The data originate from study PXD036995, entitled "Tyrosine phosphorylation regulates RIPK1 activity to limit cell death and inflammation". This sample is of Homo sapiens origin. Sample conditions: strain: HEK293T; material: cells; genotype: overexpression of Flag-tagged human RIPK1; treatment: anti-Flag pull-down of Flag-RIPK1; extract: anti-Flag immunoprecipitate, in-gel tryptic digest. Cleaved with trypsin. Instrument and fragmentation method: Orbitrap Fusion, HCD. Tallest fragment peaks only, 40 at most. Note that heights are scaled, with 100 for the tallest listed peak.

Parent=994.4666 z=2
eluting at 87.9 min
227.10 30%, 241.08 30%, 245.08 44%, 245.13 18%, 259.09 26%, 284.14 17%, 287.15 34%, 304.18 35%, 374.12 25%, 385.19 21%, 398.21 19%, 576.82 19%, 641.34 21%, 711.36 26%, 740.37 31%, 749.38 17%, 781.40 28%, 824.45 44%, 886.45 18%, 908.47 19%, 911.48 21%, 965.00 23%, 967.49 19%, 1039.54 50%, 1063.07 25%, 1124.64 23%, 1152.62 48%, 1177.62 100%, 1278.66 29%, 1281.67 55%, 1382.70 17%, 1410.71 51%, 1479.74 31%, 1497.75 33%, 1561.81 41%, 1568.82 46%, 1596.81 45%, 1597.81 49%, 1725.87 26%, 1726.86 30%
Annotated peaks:
ion	m/z
b(2)	304.18
b(5)	711.36
b(6)	824.45
b(7)	911.48
b(8)	1039.54
b(9)	1152.62
b(9) 2+	576.82
b(10)	1281.67
b(10) 2+	641.34
b(11)	1410.71
b(12)	1497.75
b(12) 2+	749.38
b(13)	1596.81
b(14)	1725.87
y(2)-H2O	245.08
y(3)-H2O	374.12
b(2)-NH3	287.15
b(12)-H2O	1479.74
b(12)-H2O 2+	740.37
a(9)	1124.64
a(13)	1568.82
internal EE-H2O	241.08
internal PF	245.13
internal EE	259.09
b(13) isotope	1597.81
b(14) isotope	1726.86
Proposed peptides:
* FRPFYLSQLEESVEED [firm, 99%]
PTMs: none
Molecular formula: C90H130N20O31
Calculated mass: 1986.9211 Da
Precursor mass error: -1.2 ppm
Bond coverage: 11 of 15
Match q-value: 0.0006
Stretches of unproven order: F1-R2, P3-Y5, E15-D16